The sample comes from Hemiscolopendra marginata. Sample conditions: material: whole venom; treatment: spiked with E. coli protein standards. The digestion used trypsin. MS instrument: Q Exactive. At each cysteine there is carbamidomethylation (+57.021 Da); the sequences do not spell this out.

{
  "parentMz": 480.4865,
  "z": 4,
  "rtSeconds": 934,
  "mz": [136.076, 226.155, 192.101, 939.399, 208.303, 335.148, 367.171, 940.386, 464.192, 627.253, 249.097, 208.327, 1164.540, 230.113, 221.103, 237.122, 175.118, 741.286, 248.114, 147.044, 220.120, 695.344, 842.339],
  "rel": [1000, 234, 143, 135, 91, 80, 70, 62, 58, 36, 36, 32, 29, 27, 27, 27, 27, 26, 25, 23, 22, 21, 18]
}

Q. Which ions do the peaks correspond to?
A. 175.118 y(1) +R, 335.148 y(2) +C, 464.192 y(3) +E, 627.253 y(4) +Y, 741.286 y(5) +N, 842.339 y(6) +T, 939.399 y(7) +P, 1164.540 y(9) +PK, 695.344 y(11)++ +PK, 237.122 a(2), 226.155 internal PK, 230.113 internal TQ, 367.171 internal TQH, 136.076 imm(Y)

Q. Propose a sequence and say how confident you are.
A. YTQHPKPKPTNYECR
Assignment confidence: 99%

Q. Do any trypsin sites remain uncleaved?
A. Zero missed sites.

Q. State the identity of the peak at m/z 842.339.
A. The signal at m/z 842.339 is annotated y(6): the last 6 residues (TNYECR), charge 1+.

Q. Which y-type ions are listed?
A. y1, y2, y3, y4, y5, y6, y7, y9 and y11.

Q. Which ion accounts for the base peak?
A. The peak at m/z 136.076 is assigned to imm(Y), which represents the immonium ion of tyrosine.